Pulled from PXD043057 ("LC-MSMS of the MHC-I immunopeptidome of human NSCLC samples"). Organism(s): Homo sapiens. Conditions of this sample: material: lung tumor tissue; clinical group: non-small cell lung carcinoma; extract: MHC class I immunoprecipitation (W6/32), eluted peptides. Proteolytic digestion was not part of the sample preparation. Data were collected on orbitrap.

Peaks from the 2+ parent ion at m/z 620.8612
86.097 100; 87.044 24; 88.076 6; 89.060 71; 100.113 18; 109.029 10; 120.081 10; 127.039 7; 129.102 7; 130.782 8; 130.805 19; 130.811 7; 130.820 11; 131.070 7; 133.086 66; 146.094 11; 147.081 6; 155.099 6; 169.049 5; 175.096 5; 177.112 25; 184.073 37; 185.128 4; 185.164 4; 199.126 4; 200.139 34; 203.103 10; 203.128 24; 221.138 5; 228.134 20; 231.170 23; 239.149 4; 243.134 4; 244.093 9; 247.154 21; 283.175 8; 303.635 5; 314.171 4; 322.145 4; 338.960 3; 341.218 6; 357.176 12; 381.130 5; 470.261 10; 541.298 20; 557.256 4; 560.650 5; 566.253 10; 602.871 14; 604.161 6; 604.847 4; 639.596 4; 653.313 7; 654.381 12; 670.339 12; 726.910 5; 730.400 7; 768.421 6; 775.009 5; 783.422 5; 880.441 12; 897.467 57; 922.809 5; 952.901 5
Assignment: NIIEAINELLV 99%
Chemical formula: C56H97N13O18; Theoretical neutral mass: 1239.7075 Da; Protein match: Translation initiation factor eIF2B subunit beta (EIF2B2, P49770); Location: 132-142; Taxon: Homo sapiens; Neutral mass: 1239.708 Da
What each peak is: 86.097 Imm-L/I, 200.139 a2+, 228.134 b2+, 231.170 y2+, 314.171 int. IEA, 341.218 b3+, 357.176 int. INE, 470.261 b4+, 541.298 b5+, 654.381 b6+, 768.421 b7+, 880.441 b8-NH3+, 897.467 b8+